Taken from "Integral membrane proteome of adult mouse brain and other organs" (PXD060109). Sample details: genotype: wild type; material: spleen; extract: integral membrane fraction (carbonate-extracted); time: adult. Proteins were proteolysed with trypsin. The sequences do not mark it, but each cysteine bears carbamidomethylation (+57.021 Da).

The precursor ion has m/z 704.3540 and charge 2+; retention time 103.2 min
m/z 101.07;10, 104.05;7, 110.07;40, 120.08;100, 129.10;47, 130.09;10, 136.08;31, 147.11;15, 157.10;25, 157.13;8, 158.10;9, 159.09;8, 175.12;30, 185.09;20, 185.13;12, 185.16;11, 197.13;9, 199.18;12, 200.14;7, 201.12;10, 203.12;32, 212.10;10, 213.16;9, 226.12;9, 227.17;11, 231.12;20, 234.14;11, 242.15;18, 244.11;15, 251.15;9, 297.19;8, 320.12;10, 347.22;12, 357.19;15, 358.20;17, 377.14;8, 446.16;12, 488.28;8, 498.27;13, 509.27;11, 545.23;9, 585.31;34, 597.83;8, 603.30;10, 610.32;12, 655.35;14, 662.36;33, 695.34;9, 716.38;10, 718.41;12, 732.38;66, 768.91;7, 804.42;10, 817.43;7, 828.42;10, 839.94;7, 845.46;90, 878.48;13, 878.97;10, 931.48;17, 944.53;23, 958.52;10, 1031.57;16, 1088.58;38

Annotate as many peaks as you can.
m/z 175.12: y1
m/z 498.27: y4
m/z 585.31: y5
m/z 732.38: y6
m/z 845.46: y7
m/z 944.53: y8
m/z 1031.57: y9
m/z 1088.58: y10
m/z 320.12: b3
m/z 377.14: b4
m/z 446.16: b5-H2O
m/z 545.23: b6-H2O
m/z 695.34: parent-H2O^2+
m/z 185.16: internal VL-CO
m/z 213.16: internal VL
m/z 110.07: imm H
m/z 120.08: imm F

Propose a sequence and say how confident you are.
{"DGFGSVLFSSHVR": "99%"}

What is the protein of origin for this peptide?
Unconventional myosin-Ig (Myo1g, Q5SUA5), residues 870 to 882.

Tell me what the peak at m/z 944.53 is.
The identity of the m/z 944.53 peak is y8: the last 8 residues (VLFSSHVR), charge 1+.